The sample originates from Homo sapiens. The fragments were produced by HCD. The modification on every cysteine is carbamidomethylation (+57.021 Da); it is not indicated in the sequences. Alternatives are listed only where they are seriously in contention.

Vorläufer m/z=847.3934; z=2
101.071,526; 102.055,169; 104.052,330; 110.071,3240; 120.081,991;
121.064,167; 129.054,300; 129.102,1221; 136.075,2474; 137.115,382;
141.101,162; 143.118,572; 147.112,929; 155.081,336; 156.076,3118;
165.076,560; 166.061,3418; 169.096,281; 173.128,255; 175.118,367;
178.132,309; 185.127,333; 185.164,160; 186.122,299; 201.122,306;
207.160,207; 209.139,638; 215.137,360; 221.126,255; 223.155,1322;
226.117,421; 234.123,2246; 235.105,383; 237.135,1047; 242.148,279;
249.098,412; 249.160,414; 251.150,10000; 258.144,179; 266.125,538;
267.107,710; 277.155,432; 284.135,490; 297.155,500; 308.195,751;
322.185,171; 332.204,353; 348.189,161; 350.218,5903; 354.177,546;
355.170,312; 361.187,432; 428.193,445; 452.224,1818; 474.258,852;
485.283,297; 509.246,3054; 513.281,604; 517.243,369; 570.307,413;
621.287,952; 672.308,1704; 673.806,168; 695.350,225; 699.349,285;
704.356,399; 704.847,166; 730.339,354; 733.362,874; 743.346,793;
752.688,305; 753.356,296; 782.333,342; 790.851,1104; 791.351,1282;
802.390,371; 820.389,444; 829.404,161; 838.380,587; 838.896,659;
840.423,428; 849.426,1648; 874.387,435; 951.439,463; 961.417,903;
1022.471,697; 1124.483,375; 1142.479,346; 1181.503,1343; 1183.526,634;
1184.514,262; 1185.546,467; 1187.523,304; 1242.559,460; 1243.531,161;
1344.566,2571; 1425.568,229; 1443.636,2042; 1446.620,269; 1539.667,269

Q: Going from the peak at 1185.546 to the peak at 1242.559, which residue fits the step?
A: The residue matching the gap of 57.013 is glycine (G), residue mass 57.021.

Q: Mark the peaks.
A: [(101.07, "imm. Q"), (104.05, "imm. M"), (110.07, "imm. H"), (136.08, "imm. Y"), (141.10, "int(PA-CO)"), (155.08, "int(GP)"), (156.08, "y1"), (169.10, "int(PA)"), (209.14, "int(HV-CO)"), (223.16, "a2"), (226.12, "int(GPA)"), (235.11, "int(AY)"), (237.14, "int(HV)"), (251.15, "b2"), (266.13, "y2-H2O"), (267.11, "y2-NH3"), (284.14, "y2"), (297.16, "int(PAQ)"), (332.20, "b3-H2O"), (350.22, "b3"), (354.18, "int(GPAQ)"), (355.17, "y3"), (452.22, "y4"), (485.28, "a4"), (509.25, "y5"), (513.28, "b4"), (570.31, "b5"), (672.31, "y6"), (733.36, "b6"), (743.35, "y7"), (782.33, "y14-NH3^2"), (790.85, "y14^2"), (791.35, "y14^2 13C"), (802.39, "b7-H2O"), (820.39, "b7"), (838.38, "precursor-H2O^2"), (874.39, "y8"), (951.44, "b8"), (961.42, "y9"), (1022.47, "b9"), (1124.48, "y10"), (1181.50, "y11"), (1185.55, "b10"), (1242.56, "b11"), (1344.57, "y12"), (1443.64, "y13")]

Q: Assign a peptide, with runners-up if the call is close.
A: IHVYGYSMAYGPAQH (99%)

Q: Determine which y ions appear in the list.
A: y1, y2, y3, y4, y5, y6, y7, y8, y9, y10, y11, y12, y13 and y14.

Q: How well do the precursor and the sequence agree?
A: From the calculated m/z, 847.3932, an error of +0.2 ppm follows.